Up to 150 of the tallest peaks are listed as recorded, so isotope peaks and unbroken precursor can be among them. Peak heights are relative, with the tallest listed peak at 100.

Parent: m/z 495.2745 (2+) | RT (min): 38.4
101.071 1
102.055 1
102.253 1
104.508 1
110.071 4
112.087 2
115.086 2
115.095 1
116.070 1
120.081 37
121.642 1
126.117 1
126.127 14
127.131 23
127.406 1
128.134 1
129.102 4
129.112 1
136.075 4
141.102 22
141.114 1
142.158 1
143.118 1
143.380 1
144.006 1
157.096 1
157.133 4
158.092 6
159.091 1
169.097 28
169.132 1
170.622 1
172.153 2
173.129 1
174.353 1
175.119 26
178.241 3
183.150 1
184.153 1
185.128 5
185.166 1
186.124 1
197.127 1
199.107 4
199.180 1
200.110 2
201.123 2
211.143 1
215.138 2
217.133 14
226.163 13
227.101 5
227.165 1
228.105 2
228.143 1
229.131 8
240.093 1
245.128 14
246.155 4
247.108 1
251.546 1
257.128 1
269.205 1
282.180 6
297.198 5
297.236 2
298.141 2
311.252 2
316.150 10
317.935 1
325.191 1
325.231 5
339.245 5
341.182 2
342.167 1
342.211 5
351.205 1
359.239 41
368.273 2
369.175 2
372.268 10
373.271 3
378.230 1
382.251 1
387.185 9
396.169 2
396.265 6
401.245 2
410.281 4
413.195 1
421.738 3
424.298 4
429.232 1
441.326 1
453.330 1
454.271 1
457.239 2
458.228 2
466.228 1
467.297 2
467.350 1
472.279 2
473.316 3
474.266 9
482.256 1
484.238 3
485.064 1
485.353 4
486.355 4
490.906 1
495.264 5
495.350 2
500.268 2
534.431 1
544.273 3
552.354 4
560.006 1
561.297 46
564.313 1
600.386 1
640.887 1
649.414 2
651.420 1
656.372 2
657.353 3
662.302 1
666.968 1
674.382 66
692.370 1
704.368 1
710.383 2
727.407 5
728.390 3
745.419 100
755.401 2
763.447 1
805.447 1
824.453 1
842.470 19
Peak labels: y1 +R (175.12) | y2 +A (246.16) | y3 +L (359.24) | y4 +D (474.27) | y5 +S (561.30) | y6 +L (674.38) | y7 +A (745.42) | y8 +P (842.47) | y8^2 (421.74) | b2 +FP (245.13) | y1-NH3 (158.09) | y2-H2O (228.14) | y2-NH3 (229.13) | y3-NH3 (342.21) | y4-NH3 (457.24) | y5-NH3 (544.27) | y6-H2O (656.37) | y6-NH3 (657.35) | y7-H2O (727.41) | y7-NH3 (728.39) | y8-H2O (824.45) | a2 (217.13) | internal PA-CO (141.10) | internal AL-CO (157.13) | internal PA (169.10) | internal LS-CO (173.13) | internal AL (185.13) | internal LS (201.12) | internal PAL (282.18) | internal LSD-H2O (298.14) | internal LSD (316.15) | internal ALSD (387.19) | internal LSDL (429.23) | internal PALSD (484.24) | immonium R-NH3 (112.09) | immonium F (120.08) | immonium R (129.11)
Possible identities:
1) FPALSDLAR: very strong
Molecular formula: C45H72N12O13 | Calculated mass: 988.5342 Da | Mass error: +0.3 ppm | Intensity explained: 69% | Protein's organism: Actinosynnema pretiosum | Measured neutral mass: 988.534 Da | Order not fixed by the main ion series: none

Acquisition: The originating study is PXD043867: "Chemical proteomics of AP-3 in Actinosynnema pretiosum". The sample derives from Actinosynnema pretiosum. The study asks which proteins of the ansamitocin P-3 (AP-3) producer Actinosynnema pretiosum bind its own product. Cell lysates were photo-crosslinked with an AP-3-derived diazirine-alkyne probe (QG-YNE) or a control probe lacking AP-3 (dead-YNE), enriched on streptavidin, and compared by TMT 2-plex in three assays with different UV exposure times. Sample details: strain: ATCC 31280; material: mycelium cell lysate; genotype: wild type; extract: photoaffinity probe pull-down, streptavidin enrichment; tmt mix: dead-YNE control probe (126) and QG-YNE AP-3 probe (127). Proteins were subjected to digestion with trypsin. Run on Orbitrap Fusion Lumos, fragmented with HCD.